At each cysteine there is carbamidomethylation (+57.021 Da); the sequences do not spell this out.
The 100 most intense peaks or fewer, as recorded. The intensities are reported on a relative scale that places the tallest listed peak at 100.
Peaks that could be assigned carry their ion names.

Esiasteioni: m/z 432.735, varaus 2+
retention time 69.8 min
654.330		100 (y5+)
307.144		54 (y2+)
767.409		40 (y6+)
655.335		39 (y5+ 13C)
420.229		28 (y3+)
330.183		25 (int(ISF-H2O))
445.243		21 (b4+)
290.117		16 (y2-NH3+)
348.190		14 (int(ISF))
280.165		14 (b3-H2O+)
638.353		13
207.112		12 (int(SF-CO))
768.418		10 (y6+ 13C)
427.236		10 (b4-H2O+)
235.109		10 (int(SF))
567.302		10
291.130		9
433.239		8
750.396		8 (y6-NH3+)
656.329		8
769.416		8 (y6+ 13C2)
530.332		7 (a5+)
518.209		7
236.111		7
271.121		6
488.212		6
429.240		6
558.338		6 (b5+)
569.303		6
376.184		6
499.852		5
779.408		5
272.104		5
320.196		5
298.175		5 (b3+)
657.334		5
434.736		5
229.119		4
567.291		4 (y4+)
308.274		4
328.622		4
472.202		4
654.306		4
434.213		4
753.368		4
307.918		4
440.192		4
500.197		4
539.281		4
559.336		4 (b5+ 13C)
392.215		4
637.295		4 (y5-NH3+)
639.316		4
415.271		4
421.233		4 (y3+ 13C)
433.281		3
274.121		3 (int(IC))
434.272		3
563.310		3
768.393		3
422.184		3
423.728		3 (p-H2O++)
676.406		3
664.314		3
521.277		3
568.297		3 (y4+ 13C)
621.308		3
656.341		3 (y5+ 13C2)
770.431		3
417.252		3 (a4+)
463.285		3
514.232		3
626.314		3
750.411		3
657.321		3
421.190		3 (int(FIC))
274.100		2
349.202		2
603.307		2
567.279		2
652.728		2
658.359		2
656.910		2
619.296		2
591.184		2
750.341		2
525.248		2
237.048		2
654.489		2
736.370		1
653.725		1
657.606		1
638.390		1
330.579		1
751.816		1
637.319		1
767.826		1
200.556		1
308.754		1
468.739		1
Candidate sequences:
1. PISFICK (near certain, 98%)
Modifications: only the fixed ones; Theoretical neutral mass: 863.4575 Da; Intensity explained: 64%; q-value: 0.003; Precursor neutral mass: 863.455 Da; Termini: one end was not made by the enzyme; Order not shown by the fragments: C6-K7

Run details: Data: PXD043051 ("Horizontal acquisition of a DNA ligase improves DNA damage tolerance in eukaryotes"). The material is from Adineta vaga. Sample conditions: material: whole animal soluble protein extract. Digestion enzyme: trypsin. MS used: timsTOF Pro.